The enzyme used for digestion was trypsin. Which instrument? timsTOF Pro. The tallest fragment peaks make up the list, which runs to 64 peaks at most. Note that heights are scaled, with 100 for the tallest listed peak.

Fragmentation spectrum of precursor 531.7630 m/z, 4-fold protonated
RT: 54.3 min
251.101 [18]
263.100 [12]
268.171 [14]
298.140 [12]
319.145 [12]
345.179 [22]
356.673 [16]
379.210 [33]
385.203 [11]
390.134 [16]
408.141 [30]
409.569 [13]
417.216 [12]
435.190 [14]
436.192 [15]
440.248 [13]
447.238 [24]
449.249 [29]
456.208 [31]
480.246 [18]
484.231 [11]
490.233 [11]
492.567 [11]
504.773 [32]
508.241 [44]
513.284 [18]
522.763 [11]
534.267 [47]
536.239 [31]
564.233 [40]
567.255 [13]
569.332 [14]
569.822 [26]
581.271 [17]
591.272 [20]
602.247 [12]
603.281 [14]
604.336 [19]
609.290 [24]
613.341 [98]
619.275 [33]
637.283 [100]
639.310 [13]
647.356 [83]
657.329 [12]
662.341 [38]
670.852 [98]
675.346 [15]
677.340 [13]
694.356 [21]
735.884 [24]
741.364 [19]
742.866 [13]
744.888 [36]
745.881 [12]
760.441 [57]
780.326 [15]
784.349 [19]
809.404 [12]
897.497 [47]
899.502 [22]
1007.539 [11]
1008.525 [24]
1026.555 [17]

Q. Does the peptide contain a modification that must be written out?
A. No.

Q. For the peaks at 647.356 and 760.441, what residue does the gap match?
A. The difference is 113.085, which corresponds to leucine or isoleucine (L/I), residue mass 113.084.

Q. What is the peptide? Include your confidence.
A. TKDYEFDSIQHLISYHK
Probability: 99%
Other possibilities: none close

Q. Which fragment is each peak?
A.
int. SY: 251.10
b5++: 319.15
b3+: 345.18
int. IQH: 379.21
int. DYE-H2O: 390.13
int. DYE: 408.14
y7-H2O++: 440.25
y3+: 447.24
y7++: 449.25
a4+: 480.25
b4-H2O+: 490.23
y8-NH3++: 504.77
b4+: 508.24
y8++: 513.28
y4+: 534.27
int. KDYE: 536.24
y9++: 569.82
y10-H2O++: 604.34
a5+: 609.29
y10++: 613.34
b5-H2O+: 619.28
b5+: 637.28
y5+: 647.36
y11-NH3++: 662.34
y11++: 670.85
y12-NH3++: 735.88
y6+: 760.44
b6+: 784.35
y7+: 897.50
y8-H2O+: 1007.54
y8-NH3+: 1008.53

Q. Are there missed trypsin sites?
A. The sequence shows 1: after K2.

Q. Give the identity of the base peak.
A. Assignment for m/z 637.283: b5+, i.e. the first 5 residues (TKDYE), charge 1+.